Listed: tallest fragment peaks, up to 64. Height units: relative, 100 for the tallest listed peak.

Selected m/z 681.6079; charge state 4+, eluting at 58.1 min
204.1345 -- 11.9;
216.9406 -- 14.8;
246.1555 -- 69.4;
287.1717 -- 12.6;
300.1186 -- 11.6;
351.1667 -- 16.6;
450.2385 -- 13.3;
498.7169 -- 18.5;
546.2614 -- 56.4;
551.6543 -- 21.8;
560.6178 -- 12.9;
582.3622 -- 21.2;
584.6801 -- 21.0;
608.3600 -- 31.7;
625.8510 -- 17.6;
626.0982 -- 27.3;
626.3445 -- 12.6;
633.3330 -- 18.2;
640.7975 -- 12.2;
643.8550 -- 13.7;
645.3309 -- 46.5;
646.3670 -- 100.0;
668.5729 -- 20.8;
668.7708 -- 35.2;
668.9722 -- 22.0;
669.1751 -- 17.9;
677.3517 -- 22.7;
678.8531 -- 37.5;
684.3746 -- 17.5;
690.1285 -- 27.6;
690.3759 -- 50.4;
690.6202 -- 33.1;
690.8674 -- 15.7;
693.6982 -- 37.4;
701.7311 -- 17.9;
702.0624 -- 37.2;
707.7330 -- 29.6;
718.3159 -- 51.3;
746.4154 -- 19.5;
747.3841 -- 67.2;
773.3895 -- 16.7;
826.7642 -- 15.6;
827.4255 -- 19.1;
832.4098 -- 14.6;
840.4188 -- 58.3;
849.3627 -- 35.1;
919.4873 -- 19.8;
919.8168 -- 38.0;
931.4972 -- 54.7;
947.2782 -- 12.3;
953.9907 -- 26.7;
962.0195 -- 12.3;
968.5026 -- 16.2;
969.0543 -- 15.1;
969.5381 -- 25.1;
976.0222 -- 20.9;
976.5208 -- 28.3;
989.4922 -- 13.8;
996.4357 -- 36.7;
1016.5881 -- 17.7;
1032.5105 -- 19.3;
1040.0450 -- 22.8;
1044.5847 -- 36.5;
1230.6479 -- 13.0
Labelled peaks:
- y2, 246.1555
- y5, 546.2614
- y6, 645.3309
- y7, 773.3895
- y13^2, 678.8531
- y14^2, 747.3841
- y15^2, 840.4188
- y15^3, 560.6178
- y18^2, 953.9907
- y19^2, 989.4922
- b5, 633.3330
- b6, 746.4154
- b9, 931.4972
- b10, 1044.5847
- b11, 1230.6479
- b12^2, 684.3746
- b17^2, 919.4873
- b18^2, 976.0222
- b19^2, 1040.0450
- b19^3, 693.6982
- b23^3, 826.7642
- a10, 1016.5881
- prec-NH3^4, 677.3517
- b18^2 iso1, 976.5208
Best hit: IREFSLAGGIWHGRAEGLQVGQDAR (99%)
PTMs: none | Molecular formula: C119H187N39O35 | Precursor mass error: -1.0 ppm | Matched intensity: 43% | Observed mass: 2722.402 Da

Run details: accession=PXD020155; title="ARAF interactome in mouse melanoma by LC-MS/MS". Organism of origin: Mus musculus. The sample: strain: NRAS-mutated mouse melanoma cells; material: cultured melanoma cells; medium: HAM F-12 with 10% fetal bovine serum; extract: anti-ARAF immunoprecipitation, on-bead tryptic digest. The peptides come from proteins digested with trypsin. Acquisition details: instrument Q Exactive HF-X, fragmentation HCD.